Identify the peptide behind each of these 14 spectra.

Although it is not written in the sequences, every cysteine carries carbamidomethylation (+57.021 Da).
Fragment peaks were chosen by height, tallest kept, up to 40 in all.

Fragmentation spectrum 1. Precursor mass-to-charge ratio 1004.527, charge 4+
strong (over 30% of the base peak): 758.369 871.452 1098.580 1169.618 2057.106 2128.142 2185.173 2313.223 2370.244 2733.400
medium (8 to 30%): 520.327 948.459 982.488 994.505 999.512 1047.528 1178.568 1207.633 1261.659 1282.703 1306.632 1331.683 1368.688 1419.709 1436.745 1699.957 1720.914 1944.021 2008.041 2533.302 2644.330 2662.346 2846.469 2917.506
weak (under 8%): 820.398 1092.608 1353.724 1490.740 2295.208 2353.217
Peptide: VAVLHPEALAATGEALREDLAGQGYEAIAVQLPNAEEAK
Reliability: 90%
PTMs: none
What each peak is: 2370.244 [b24], 758.369 [y7], 2128.142 [b21], 2733.400 [b27], 2313.223 [b23], 2057.106 [b20], 1169.618 [y11], 871.452 [y8], 1098.580 [y10], 2185.173 [b22], 999.512 [y9], 1944.021 [b19], 2008.041 [prec^2], 2917.506 [b29], 982.488 [y9-NH3], 2662.346 [b26], 2846.469 [b28], 520.327 [b5], 2533.302 [b25], 1699.957 [b17], 2644.330 [b26-H2O], 1282.703 [y12], 1331.683 [b26^2], 2295.208 [b23-H2O], 2353.217 [b24-NH3]

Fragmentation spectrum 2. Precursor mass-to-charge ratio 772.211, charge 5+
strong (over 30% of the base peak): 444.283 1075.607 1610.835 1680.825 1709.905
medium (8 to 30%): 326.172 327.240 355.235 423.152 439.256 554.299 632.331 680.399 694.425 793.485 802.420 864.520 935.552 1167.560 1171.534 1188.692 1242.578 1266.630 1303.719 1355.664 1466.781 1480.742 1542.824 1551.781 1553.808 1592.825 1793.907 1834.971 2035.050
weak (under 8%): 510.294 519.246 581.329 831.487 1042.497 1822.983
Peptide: IGALPVEIAAVVSNHTDFAELVGSYDIPFHHIPVTK
Reliability: 90%
PTMs: none
What each peak is: 1610.835 [y14], 1075.607 [y9], 444.283 [y4], 1709.905 [y15], 1188.692 [y10], 632.331 [internal PFHHI], 2035.050 [b20], 680.399 [b7], 1553.808 [y13], 327.240 [a4], 423.152 [internal GSYD], 326.172 [internal PVE], 1303.719 [y11], 1466.781 [y12], 1592.825 [y14-H2O], 355.235 [b4], 439.256 [internal LPVE], 694.425 [y6], 793.485 [b8], 1834.971 [b18], 864.520 [b9], 935.552 [b10], 1822.983 [y16], 831.487 [y7], 519.246 [internal PFHH], 581.329 [internal PVEIAA], 510.294 [internal PVEIA]

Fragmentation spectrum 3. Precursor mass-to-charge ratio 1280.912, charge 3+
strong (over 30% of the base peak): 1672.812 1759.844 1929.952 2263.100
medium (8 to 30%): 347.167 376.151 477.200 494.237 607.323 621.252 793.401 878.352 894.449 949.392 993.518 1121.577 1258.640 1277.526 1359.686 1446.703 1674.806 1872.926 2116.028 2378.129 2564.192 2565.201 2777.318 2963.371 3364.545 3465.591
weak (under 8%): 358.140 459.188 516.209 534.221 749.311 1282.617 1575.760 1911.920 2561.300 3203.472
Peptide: DPYTGSQEADNVWDFWGLSPESTHQVTWLFGDR
Reliability: 99%
PTMs: none
What each peak is: 1672.812 [y14], 1759.844 [y15], 1929.952 [y17], 2263.100 [y19], 894.449 [y7], 2378.129 [y20], 2565.201 [y21 M+1], 3364.545 [y29], 993.518 [y8], 1121.577 [y9], 2116.028 [y18], 376.151 [b3], 1258.640 [y10], 477.200 [b4], 494.237 [y4], 3465.591 [y30], 793.401 [y6], 607.323 [y5], 1277.526 [b12], 2777.318 [y23], 2963.371 [y25], 347.167 [y3], 1872.926 [y16], 2564.192 [y21], 1359.686 [y11], 878.352 [b8], 621.252 [b6], 949.392 [b9], 749.311 [b7], 459.188 [b4-H2O], 358.140 [b3-H2O], 534.221 [b5], 1282.617 [y21^2], 3203.472 [y27-NH3], 516.209 [b5-H2O], 1575.760 [y13]

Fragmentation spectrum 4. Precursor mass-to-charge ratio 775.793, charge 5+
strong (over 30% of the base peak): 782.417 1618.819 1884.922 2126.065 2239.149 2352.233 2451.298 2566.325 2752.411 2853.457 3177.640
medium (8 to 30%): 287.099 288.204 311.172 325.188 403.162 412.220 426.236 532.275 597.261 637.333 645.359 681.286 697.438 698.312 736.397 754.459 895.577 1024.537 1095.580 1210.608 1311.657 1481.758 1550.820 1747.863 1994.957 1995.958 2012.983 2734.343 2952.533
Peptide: DGNPNVTPQVTWDVLILQHEHGITDALEHIDELR
Reliability: 99%
PTMs: none
What each peak is: 2352.233 [y20], 2566.325 [y22], 2126.065 [y18], 2239.149 [y19], 2752.411 [y23], 2853.457 [y24], 3177.640 [y27], 782.417 [y6], 1884.922 [y16], 1618.819 [y14], 2952.533 [y25], 1481.758 [y13], 1095.580 [y9], 1995.958 [y17-NH3], 288.204 [y2], 1311.657 [y11], 412.220 [internal PNVT], 311.172 [internal PNV], 2012.983 [y17], 403.162 [internal TWD], 645.359 [y5], 1024.537 [y8], 1747.863 [y15], 1994.957 [y17-H2O], 532.275 [y4], 597.261 [b6], 681.286 [b7-NH3], 287.099 [b3], 637.333 [internal PNVTPQ], 325.188 [internal PQV], 426.236 [internal VTPQ], 698.312 [b7], 1210.608 [y10]

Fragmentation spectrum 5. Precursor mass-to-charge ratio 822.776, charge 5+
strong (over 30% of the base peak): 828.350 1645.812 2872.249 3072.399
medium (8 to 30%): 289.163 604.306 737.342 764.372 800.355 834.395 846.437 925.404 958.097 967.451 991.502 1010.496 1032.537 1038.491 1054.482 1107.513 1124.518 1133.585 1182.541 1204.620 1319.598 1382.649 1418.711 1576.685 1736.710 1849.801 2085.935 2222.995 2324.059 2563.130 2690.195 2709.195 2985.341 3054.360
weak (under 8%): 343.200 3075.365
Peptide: ICTHVGCPISLYEQQTHHVLCPCHQSTFDLSDGGR
Reliability: 99%
PTMs: only the fixed ones
What each peak is: 3072.399 [y26], 828.350 [b7], 2872.249 [y24], 2985.341 [y25], 1054.482 [y10], 1576.685 [y14], 1010.496 [a9], 2709.195 [y23], 3054.360 [y26-H2O], 289.163 [y3], 1107.513 [b10-H2O], 1038.491 [b9], 800.355 [a7], 958.097 [y24^3], 1849.801 [y16], 2085.935 [y18], 1182.541 [y11], 1736.710 [y15], 2563.130 [y22-NH3], 1319.598 [y12], 604.306 [y6], 967.451 [y9], 2222.995 [y19], 925.404 [b8]

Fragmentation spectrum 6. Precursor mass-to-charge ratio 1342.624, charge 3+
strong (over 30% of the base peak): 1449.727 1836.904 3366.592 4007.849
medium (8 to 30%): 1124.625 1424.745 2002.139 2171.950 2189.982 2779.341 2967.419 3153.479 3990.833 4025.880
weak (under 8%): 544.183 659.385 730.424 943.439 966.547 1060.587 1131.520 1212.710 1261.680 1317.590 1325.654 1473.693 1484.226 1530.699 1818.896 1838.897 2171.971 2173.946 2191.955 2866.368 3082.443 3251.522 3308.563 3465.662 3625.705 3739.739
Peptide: QSANCVGGVADTSPGAWRPYDPAEDYHGTHVAGTIAAAR
Reliability: 90%
PTMs: only the fixed ones
What each peak is: 1836.904 [y18], 3366.592 [y33], 2967.419 [y28], 1424.745 [y14], 3153.479 [y30], 2189.982 [b21], 4025.880 [prec], 2779.341 [y26], 1124.625 [y12], 2171.950 [b21-H2O], 3082.443 [y29], 730.424 [y8], 3465.662 [y34], 1261.680 [y13], 1818.896 [y18-H2O], 1484.226 [y28^2], 544.183 [b5-NH3], 2866.368 [y27], 966.547 [y10], 659.385 [y7], 3739.739 [y36], 3625.705 [y35]

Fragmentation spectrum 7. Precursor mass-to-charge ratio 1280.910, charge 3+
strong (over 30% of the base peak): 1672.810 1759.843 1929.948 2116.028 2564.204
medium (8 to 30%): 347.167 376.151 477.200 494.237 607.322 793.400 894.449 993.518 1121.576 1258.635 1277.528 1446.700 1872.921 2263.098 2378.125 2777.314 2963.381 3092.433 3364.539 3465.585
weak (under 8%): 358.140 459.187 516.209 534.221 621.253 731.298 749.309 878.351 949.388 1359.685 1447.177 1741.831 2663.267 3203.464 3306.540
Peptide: DPYTGSQEADNVWDFWGLSPESTHQVTWLFGDR
Reliability: 99%
PTMs: none
What each peak is: 1672.810 [y14], 1759.843 [y15], 1929.948 [y17], 2116.028 [y18], 2564.204 [y21], 2263.098 [y19], 894.449 [y7], 2378.125 [y20], 3364.539 [y29], 993.518 [y8], 1121.576 [y9], 376.151 [b3], 3465.585 [y30], 1277.528 [b12], 1872.921 [y16], 477.200 [b4], 2777.314 [y23], 494.237 [y4], 607.322 [y5], 2963.381 [y25], 793.400 [y6], 3092.433 [y26], 347.167 [y3], 1258.635 [y10], 1359.685 [y11], 878.351 [b8], 949.388 [b9], 3203.464 [y27-NH3], 621.253 [b6], 459.187 [b4-H2O], 1741.831 [y15-H2O], 749.309 [b7], 358.140 [b3-H2O], 534.221 [b5], 516.209 [b5-H2O], 731.298 [b7-H2O], 2663.267 [y22]

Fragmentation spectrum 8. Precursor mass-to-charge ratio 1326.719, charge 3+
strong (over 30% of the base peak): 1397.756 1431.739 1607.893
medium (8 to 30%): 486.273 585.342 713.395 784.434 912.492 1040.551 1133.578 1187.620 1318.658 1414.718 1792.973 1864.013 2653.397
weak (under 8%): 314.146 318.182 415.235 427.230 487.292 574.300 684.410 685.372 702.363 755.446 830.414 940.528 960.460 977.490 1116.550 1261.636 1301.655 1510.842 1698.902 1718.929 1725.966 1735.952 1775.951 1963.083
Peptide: NQALFQQFGVQGIPAVFAVVAGQPIPLFQGAAPEAQIR
Reliability: 99%
PTMs: none
What each peak is: 1607.893 [y15], 1397.756 [y13], 1431.739 [b13], 1792.973 [y17], 713.395 [y6], 1864.013 [y18], 1318.658 [b12], 912.492 [y9], 486.273 [internal PLFQ], 585.342 [internal PAVFAV], 1187.620 [y11], 784.434 [y7], 1414.718 [b13-NH3], 1133.578 [b10], 1040.551 [y10], 977.490 [b8], 1963.083 [y19], 314.146 [b3], 1735.952 [y16], 830.414 [b7], 427.230 [b4], 415.235 [internal PAVF], 1261.636 [b11], 1698.902 [b16], 1510.842 [y14], 702.363 [b6], 574.300 [b5], 1718.929 [y16-NH3], 1116.550 [b10-NH3], 960.460 [b8-NH3], 318.182 [internal AVF], 1775.951 [y17-NH3]

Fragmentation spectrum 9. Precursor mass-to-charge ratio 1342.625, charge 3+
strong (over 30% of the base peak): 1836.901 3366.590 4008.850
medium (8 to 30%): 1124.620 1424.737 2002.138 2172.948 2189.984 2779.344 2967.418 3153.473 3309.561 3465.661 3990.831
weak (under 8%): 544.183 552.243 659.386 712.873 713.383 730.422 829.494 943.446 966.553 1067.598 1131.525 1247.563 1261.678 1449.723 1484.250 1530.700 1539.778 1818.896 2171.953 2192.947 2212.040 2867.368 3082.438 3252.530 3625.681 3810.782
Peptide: QSANCVGGVADTSPGAWRPYDPAEDYHGTHVAGTIAAAR
Reliability: 99%
PTMs: only the fixed ones
What each peak is: 1836.901 [y18], 3366.590 [y33], 2967.418 [y28], 3153.473 [y30], 2189.984 [b21], 2172.948 [b21-NH3], 1124.620 [y12], 2779.344 [y26], 3465.661 [y34], 1424.737 [y14], 3309.561 [y32], 730.422 [y8], 3082.438 [y29], 712.873 [y14^2], 2171.953 [b21-H2O], 544.183 [b5-NH3], 713.383 [y8-NH3], 966.553 [y10], 3252.530 [y31], 1818.896 [y18-H2O], 2212.040 [y21], 829.494 [y9], 659.386 [y7], 3810.782 [y37], 3625.681 [y35], 1067.598 [y11], 1261.678 [y13], 1539.778 [y15]

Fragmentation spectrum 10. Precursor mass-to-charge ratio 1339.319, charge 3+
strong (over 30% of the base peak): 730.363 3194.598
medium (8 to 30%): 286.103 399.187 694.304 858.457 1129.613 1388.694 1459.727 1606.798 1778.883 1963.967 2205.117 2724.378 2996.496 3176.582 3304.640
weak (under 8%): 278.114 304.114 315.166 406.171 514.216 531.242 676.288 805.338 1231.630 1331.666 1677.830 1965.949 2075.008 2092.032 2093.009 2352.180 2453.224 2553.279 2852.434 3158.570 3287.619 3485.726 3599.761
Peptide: DTSINYQPTGSGAGITTFLQGQTAFAGSDSALKPEEVEK
Reliability: 99%
PTMs: none
What each peak is: 3194.598 [y32], 730.363 [y6], 3176.582 [y32-H2O], 3304.640 [y33-H2O], 1963.967 [y19], 286.103 [b3-H2O], 1459.727 [y14], 1388.694 [y13], 1129.613 [y10], 694.304 [b6], 858.457 [y7], 1778.883 [y17], 2996.496 [y30], 1606.798 [y15], 2205.117 [y21], 2724.378 [y26], 399.187 [b4-H2O], 2075.008 [y20-NH3], 2852.434 [y28], 1677.830 [y16], 2453.224 [y23], 676.288 [b6-H2O], 406.171 [internal NYQ], 278.114 [internal NY], 531.242 [b5], 3599.761 [y35], 805.338 [b7-NH3], 2352.180 [y22], 2092.032 [y20], 3485.726 [y34], 304.114 [b3], 315.166 [internal SIN], 514.216 [b5-NH3], 2093.009 [y20 M+1], 1331.666 [y12]

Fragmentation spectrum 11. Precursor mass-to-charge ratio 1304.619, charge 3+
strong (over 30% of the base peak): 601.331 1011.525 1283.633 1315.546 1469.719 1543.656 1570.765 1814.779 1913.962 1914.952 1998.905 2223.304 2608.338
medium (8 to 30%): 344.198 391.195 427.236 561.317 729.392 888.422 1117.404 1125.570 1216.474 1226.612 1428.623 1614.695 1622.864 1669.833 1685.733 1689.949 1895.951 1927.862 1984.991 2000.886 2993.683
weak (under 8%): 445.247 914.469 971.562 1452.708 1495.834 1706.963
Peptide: TDDDAAFDHEVVIDAAELAPFVTWGTNPGQGAPLSER
Reliability: 99%
PTMs: none
What each peak is: 1011.525 [y10], 1914.952 [y18 M+1], 1283.633 [y13], 1998.905 [b19], 1570.765 [y15], 601.331 [y5], 1913.962 [y18], 1469.719 [y14], 1315.546 [b12], 1543.656 [b14], 1814.779 [b17], 1927.862 [b18], 1614.695 [b15], 1428.623 [b13], 1685.733 [b16], 729.392 [y7], 1216.474 [b11], 1125.570 [y11], 1226.612 [y12], 1895.951 [y18-H2O], 1984.991 [y19], 1669.833 [y16], 344.198 [internal PFV], 1117.404 [b10], 391.195 [y3], 914.469 [y9], 445.247 [internal PFVT]

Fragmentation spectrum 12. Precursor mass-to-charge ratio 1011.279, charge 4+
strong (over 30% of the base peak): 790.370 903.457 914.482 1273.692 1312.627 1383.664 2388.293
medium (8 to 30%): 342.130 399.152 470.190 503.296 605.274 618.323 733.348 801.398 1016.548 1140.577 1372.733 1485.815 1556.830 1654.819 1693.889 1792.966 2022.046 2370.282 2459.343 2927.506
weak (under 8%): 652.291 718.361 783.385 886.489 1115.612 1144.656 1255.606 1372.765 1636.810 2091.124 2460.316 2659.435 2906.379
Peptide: LPVPCYALPEDGALSAPTVGQIVHALGAEVLLGDDSGLAR
Reliability: 99%
PTMs: only the fixed ones
What each peak is: 2388.293 [y24], 914.482 [b8], 790.370 [y8], 1383.664 [b13], 1273.692 [y26^2], 1312.627 [b12], 903.457 [y9], 1016.548 [y10], 399.152 [internal PEDG], 503.296 [y5], 1693.889 [y17], 801.398 [b7], 2927.506 [b29], 618.323 [y6], 1556.830 [y16], 733.348 [y7], 1654.819 [b16], 342.130 [internal PED], 2370.282 [y24-H2O], 470.190 [internal PEDGA], 2459.343 [y25], 1140.577 [b10], 605.274 [internal PCYAL], 1792.966 [y18], 1255.606 [b11], 2091.124 [y21], 1115.612 [y11], 2659.435 [y27], 1636.810 [b16-H2O], 2460.316 [y25 M+1], 886.489 [a8], 783.385 [b7-H2O]

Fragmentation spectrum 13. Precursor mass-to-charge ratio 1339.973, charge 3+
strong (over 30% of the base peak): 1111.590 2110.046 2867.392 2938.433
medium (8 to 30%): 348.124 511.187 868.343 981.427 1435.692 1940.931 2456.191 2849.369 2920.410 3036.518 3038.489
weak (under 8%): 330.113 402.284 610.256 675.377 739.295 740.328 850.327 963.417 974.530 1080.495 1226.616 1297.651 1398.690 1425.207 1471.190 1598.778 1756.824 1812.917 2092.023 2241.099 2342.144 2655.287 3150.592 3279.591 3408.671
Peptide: DTMYVEELVAPNTVNTMPEATLEATADHGEITGDKVR
Reliability: 99%
PTMs: none
What each peak is: 2867.392 [y27], 2938.433 [y28], 2110.046 [y20], 1111.590 [y10], 2849.369 [y27-H2O], 981.427 [b8], 2920.410 [y28-H2O], 868.343 [b7], 511.187 [b4], 348.124 [b3], 2456.191 [y23], 610.256 [b5], 974.530 [y9], 402.284 [y3], 330.113 [b3-H2O], 3150.592 [y30], 1598.778 [y15], 2241.099 [y21], 3408.671 [y32], 963.417 [b8-H2O], 1812.917 [y17], 2342.144 [y22], 1297.651 [y12], 1226.616 [y11], 850.327 [b7-H2O], 1080.495 [b9], 2092.023 [y20-H2O], 739.295 [b6], 1425.207 [y27-H2O^2], 1398.690 [y13], 675.377 [y6]

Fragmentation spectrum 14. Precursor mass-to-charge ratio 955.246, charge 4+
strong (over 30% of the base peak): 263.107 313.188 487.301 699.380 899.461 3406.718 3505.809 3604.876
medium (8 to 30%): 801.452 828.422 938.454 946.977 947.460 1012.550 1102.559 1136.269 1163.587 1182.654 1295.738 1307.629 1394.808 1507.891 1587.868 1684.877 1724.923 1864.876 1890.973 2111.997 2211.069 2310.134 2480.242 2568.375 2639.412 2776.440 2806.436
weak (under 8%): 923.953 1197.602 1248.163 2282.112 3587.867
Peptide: NVVVTSQNEAHAASNDQIGTHHLVLGLLAEPDGLAAR
Reliability: 90%
PTMs: none
What each peak is: 3604.876 [y35], 3505.809 [y34], 699.380 [y7], 3406.718 [y33], 313.188 [b3], 899.461 [y9], 487.301 [y5], 1182.654 [y12], 828.422 [y8], 2776.440 [y27], 2639.412 [y26], 1295.738 [y13], 2568.375 [y25], 1012.550 [y10], 2806.436 [b27], 1102.559 [y32^3], 1507.891 [y15], 1394.808 [y14], 3587.867 [y35-NH3]

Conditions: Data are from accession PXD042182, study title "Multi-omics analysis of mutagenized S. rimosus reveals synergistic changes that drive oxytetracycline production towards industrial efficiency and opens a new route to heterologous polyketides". Organism of origin: Streptomyces rimosus subsp. rimosus. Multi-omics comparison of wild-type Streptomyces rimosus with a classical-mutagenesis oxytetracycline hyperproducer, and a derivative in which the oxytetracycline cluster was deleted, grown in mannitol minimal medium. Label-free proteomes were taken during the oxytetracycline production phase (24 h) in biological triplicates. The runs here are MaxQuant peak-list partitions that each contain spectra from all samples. Enzyme: trypsin. Tandem mass spectra were obtained on Q Exactive HF. Fragment peaks have been charge-reduced to 1+ wherever their charge could be determined.